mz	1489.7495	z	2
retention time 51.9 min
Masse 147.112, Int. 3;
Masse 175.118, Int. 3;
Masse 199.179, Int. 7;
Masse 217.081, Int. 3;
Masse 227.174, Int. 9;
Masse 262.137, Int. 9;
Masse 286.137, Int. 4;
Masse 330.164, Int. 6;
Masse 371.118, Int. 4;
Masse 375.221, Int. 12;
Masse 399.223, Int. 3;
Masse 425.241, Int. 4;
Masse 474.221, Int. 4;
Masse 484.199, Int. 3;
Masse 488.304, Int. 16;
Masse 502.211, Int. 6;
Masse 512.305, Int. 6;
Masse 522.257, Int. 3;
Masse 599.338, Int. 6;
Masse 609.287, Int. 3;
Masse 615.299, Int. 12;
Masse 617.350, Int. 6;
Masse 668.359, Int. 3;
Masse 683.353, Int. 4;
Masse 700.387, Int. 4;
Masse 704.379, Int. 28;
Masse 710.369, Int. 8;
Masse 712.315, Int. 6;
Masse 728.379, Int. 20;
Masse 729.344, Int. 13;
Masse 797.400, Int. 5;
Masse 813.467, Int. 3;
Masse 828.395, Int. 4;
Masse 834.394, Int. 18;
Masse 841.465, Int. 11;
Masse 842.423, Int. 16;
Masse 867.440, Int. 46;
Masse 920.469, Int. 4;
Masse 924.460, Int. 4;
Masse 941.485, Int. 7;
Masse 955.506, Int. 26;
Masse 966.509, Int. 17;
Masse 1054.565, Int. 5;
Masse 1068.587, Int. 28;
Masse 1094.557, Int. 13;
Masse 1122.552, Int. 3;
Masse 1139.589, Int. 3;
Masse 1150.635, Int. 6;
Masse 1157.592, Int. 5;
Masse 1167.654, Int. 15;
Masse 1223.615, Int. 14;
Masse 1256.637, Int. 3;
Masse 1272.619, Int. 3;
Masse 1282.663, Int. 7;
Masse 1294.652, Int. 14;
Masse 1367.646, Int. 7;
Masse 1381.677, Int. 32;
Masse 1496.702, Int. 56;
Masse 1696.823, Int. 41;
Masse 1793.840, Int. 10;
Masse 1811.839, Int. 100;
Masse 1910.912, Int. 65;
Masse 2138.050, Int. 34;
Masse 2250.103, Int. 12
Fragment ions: 147.112 y1 +K; 262.137 y2 +D; 375.221 y3 +L; 488.304 y4 +L; 617.350 y5 +E; 704.379 y6 +S; 867.440 y7 +Y; 966.509 y8 +V; 1094.557 y9 +Q; 1223.615 y10 +E; 1294.652 y11 +A; 1381.677 y12 +S; 1496.702 y13 +D; 1696.823 y15 +TV; 1811.839 y16 +D; 1910.912 y17 +V; 2138.050 y19 +NL; 227.174 b2 +LI; 512.305 b5 +LGD; 599.338 b6 +S; 728.379 b7 +E; 841.465 b8 +L; 955.506 b9 +N; 1068.587 b10 +L; 1167.654 b11 +V; 1793.840 y16-18; 710.369 b7-18; 1150.635 b11-17; 199.179 a2; 700.387 a7; 813.467 a8; 217.081 SE internal; 286.137 LGD internal; 330.164 SEL internal; 399.223 ILGD internal
Ranked matches:
#1 LILGDSELNLVDTVDSAEQVYSELLDK (0.90)
PTMs: none
Error: -5.9 ppm
Explained intensity: 79%
Backbone bonds with an ion: 22 of 26
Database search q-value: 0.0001

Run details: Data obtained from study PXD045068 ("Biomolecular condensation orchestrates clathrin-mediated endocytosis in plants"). This one is from Arabidopsis thaliana. PSB-D Arabidopsis cell suspension cultures expressing AtEH1-linker-TurboID; biotinylated proteins streptavidin-enriched and digested; LC-MS/MS on Q Exactive; Mascot search; enrichment scored against unrelated-bait TurboID datasets. Conditions of this sample: strain: PSB-D; material: cell suspension culture. The peptides come from proteins digested with trypsin. MS/MS acquired on Q Exactive.